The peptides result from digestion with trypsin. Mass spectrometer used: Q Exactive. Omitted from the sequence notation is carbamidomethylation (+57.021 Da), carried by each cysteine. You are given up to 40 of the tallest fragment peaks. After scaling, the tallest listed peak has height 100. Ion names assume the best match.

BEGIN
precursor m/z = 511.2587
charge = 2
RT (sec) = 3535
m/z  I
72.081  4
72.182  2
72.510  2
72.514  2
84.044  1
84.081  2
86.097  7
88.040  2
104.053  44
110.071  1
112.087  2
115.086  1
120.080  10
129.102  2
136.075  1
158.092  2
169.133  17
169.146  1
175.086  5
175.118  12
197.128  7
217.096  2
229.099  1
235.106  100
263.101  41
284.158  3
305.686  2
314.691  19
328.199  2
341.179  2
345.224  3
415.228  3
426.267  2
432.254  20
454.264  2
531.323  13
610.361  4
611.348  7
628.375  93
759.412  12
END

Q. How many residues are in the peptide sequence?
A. Residues: 9.

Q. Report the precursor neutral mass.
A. Using (m/z − 1.00728) × 2, the mass is 1020.503 Da.

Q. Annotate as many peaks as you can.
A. 175.118 = y1; 345.224 = y3; 432.254 = y4; 531.323 = y5; 628.375 = y6; 314.691 = y6++; 759.412 = y7; 263.101 = b2; 158.092 = y1-NH3; 328.199 = y3-NH3; 415.228 = y4-NH3; 610.361 = y6-H2O; 611.348 = y6-NH3; 305.686 = y6-H2O++; 88.040 = a1; 235.106 = a2; 169.133 = int. PV-CO; 197.128 = int. PV; 229.099 = int. MP; 284.158 = int. PVS; 341.179 = int. PVSG; 454.264 = int. PVSGL; 72.081 = imm. V; 86.097 = imm. L/I; 104.053 = imm. M; 112.087 = imm. R-NH3; 120.080 = imm. F

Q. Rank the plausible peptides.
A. DFMPVSGLR
Est. probability: 99%

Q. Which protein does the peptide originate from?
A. Lipoprotein (NITMOv2_1951, A0A0K2GBP1), residues 33 to 41.

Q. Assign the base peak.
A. That's a2 at m/z 235.106, in other words the first 2 residues (DF), charge 1+, minus CO.

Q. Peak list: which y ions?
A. y1, y3, y4, y5, y6 and y7.

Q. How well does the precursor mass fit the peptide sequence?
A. Error -3.3 ppm vs. calculated m/z 511.2604.